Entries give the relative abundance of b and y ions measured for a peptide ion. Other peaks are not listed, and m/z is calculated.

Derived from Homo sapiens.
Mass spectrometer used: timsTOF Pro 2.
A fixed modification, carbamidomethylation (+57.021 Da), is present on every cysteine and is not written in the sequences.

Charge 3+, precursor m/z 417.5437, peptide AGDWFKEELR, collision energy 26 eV
  m/z:288.203; i:19.0; assignment:y2
  m/z:417.246; i:58.4; assignment:y3
  m/z:504.269; i:46.9; assignment:y7^2+
  m/z:546.288; i:84.9; assignment:y4
  m/z:561.783; i:42.5; assignment:y8^2+
  m/z:590.293; i:72.9; assignment:y9^2+
  m/z:674.383; i:100.0; assignment:y5
  m/z:821.452; i:57.0; assignment:y6
  m/z:1007.531; i:33.5; assignment:y7

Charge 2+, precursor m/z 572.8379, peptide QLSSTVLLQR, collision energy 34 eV
  m/z:303.178; i:100.0; assignment:y2
  m/z:329.182; i:93.0; assignment:b3
  m/z:416.262; i:11.9; assignment:y3
  m/z:529.346; i:44.8; assignment:y4
  m/z:628.414; i:80.2; assignment:y5
  m/z:729.462; i:28.4; assignment:y6
  m/z:816.494; i:34.2; assignment:y7
  m/z:903.526; i:73.2; assignment:y8

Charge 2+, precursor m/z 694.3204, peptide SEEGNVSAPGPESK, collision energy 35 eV
  m/z:217.082; i:93.8; assignment:b2
  m/z:346.124; i:53.8; assignment:b3
  m/z:460.240; i:42.8; assignment:y4
  m/z:517.189; i:60.5; assignment:b5
  m/z:517.262; i:31.0; assignment:y5
  m/z:614.314; i:100.0; assignment:y6
  m/z:616.257; i:50.0; assignment:b6
  m/z:685.352; i:45.2; assignment:y7
  m/z:703.289; i:40.5; assignment:b7
  m/z:772.384; i:91.9; assignment:y8
  m/z:774.326; i:78.6; assignment:b8
  m/z:871.452; i:84.3; assignment:y9
  m/z:928.401; i:64.3; assignment:b10
  m/z:985.495; i:59.0; assignment:y10
  m/z:1042.516; i:51.9; assignment:y11
  m/z:1171.559; i:37.6; assignment:y12

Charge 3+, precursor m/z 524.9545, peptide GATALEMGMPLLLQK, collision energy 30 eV
  m/z:356.242; i:64.6; assignment:y6^2+
  m/z:388.255; i:37.0; assignment:y3
  m/z:421.762; i:79.5; assignment:y7^2+
  m/z:501.340; i:51.2; assignment:y4
  m/z:543.277; i:53.6; assignment:b6
  m/z:614.424; i:66.2; assignment:y5
  m/z:711.476; i:100.0; assignment:y6
  m/z:842.517; i:26.0; assignment:y7
  m/z:862.380; i:45.3; assignment:b9
  m/z:899.538; i:21.3; assignment:y8
  m/z:1030.579; i:21.7; assignment:y9

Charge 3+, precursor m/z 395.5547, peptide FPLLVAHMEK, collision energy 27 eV
  m/z:245.128; i:100.0; assignment:b2
  m/z:407.196; i:79.3; assignment:y3
  m/z:414.226; i:90.5; assignment:y7^2+
  m/z:544.255; i:79.9; assignment:y4
  m/z:615.292; i:54.2; assignment:y5
  m/z:714.360; i:60.4; assignment:y6
  m/z:827.444; i:72.1; assignment:y7
  m/z:940.528; i:45.8; assignment:y8

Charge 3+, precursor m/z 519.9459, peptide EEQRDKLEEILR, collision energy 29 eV
  m/z:288.203; i:59.6; assignment:y2
  m/z:386.732; i:70.2; assignment:y6^2+
  m/z:393.691; i:100.0; assignment:b6^2+
  m/z:401.287; i:34.9; assignment:y3
  m/z:450.233; i:51.1; assignment:b7^2+
  m/z:514.754; i:53.3; assignment:b8^2+
  m/z:530.330; i:65.1; assignment:y4
  m/z:543.252; i:37.5; assignment:b4
  m/z:586.343; i:55.9; assignment:y9^2+
  m/z:658.279; i:57.7; assignment:b5
  m/z:659.372; i:70.9; assignment:y5
  m/z:772.456; i:22.4; assignment:y6
  m/z:786.374; i:30.5; assignment:b6
  m/z:900.551; i:48.9; assignment:y7

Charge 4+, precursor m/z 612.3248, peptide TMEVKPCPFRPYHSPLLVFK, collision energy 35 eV
  m/z:294.181; i:69.1; assignment:y2
  m/z:362.138; i:50.7; assignment:b3
  m/z:402.255; i:72.0; assignment:y7^2+
  m/z:506.334; i:56.5; assignment:y4
  m/z:619.418; i:63.3; assignment:y5
  m/z:716.471; i:100.0; assignment:y6
  m/z:753.865; i:60.4; assignment:b12^2+
  m/z:800.954; i:71.0; assignment:y13^2+
  m/z:803.503; i:31.9; assignment:y7
  m/z:822.395; i:66.2; assignment:b13^2+
  m/z:865.911; i:23.2; assignment:b14^2+
  m/z:914.437; i:72.0; assignment:b15^2+
  m/z:929.495; i:62.8; assignment:y15^2+
  m/z:940.561; i:42.5; assignment:y8
  m/z:1027.521; i:41.1; assignment:b17^2+

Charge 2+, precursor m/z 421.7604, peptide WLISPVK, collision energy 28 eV
  m/z:300.171; i:67.2; assignment:b2
  m/z:343.234; i:90.2; assignment:y3
  m/z:430.266; i:65.0; assignment:y4
  m/z:543.350; i:100.0; assignment:y5
  m/z:656.434; i:59.0; assignment:y6

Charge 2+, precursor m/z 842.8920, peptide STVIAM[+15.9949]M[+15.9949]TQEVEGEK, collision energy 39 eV
  m/z:288.155; i:100.0; assignment:b3
  m/z:401.239; i:46.1; assignment:b4
  m/z:462.219; i:65.1; assignment:y4
  m/z:561.288; i:83.4; assignment:y5
  m/z:1066.472; i:50.9; assignment:y9
  m/z:1284.545; i:33.1; assignment:y11

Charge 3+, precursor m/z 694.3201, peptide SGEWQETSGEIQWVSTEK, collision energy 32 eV
  m/z:377.203; i:100.0; assignment:y3
  m/z:439.224; i:59.9; assignment:y7^2+
  m/z:464.235; i:38.6; assignment:y4
  m/z:563.304; i:39.8; assignment:y5
  m/z:588.241; i:39.2; assignment:b5
  m/z:717.284; i:32.0; assignment:b6
  m/z:749.383; i:40.7; assignment:y6
  m/z:818.332; i:27.9; assignment:b7
  m/z:877.441; i:15.9; assignment:y7
  m/z:905.364; i:32.6; assignment:b8
  m/z:990.525; i:27.9; assignment:y8
  m/z:1091.428; i:50.6; assignment:b10
  m/z:1176.589; i:27.9; assignment:y10
  m/z:1263.622; i:26.0; assignment:y11
  m/z:1332.570; i:9.9; assignment:b12

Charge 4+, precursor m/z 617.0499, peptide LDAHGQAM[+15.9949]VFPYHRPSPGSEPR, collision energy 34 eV
  m/z:272.172; i:8.1; assignment:y2
  m/z:273.138; i:15.0; assignment:y5^2+
  m/z:347.169; i:14.7; assignment:b7^2+
  m/z:365.180; i:20.8; assignment:y7^2+
  m/z:420.687; i:13.6; assignment:b8^2+
  m/z:437.214; i:12.8; assignment:b4
  m/z:470.221; i:2.3; assignment:b9^2+
  m/z:494.236; i:16.0; assignment:b5
  m/z:545.268; i:8.6; assignment:y5
  m/z:560.286; i:20.1; assignment:y10^2+
  m/z:622.294; i:21.7; assignment:b6
  m/z:641.818; i:25.6; assignment:y11^2+
  m/z:642.321; i:40.7; assignment:y6
  m/z:690.344; i:100.0; assignment:y12^2+
  m/z:693.331; i:18.0; assignment:b7
  m/z:729.353; i:13.0; assignment:y7
  m/z:763.879; i:15.8; assignment:y13^2+
  m/z:813.413; i:11.6; assignment:y14^2+
  m/z:820.394; i:7.9; assignment:b14^2+
  m/z:826.405; i:11.1; assignment:y8
  m/z:840.367; i:35.9; assignment:b8
  m/z:912.436; i:6.5; assignment:b16^2+
  m/z:939.435; i:16.5; assignment:b9
  m/z:982.506; i:7.9; assignment:y9
  m/z:1086.504; i:12.0; assignment:b10

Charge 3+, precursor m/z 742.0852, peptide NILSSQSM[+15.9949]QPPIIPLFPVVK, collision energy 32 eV
  m/z:341.218; i:62.5; assignment:b3
  m/z:400.257; i:56.5; assignment:y7^2+
  m/z:428.250; i:100.0; assignment:b4
  m/z:442.302; i:53.0; assignment:y4
  m/z:589.371; i:36.7; assignment:y5
  m/z:610.394; i:61.1; assignment:y11^2+
  m/z:799.508; i:42.7; assignment:y7
  m/z:899.003; i:44.2; assignment:y16^2+
  m/z:912.592; i:31.1; assignment:y8
  m/z:999.061; i:47.3; assignment:y18^2+
  m/z:1122.729; i:41.0; assignment:y10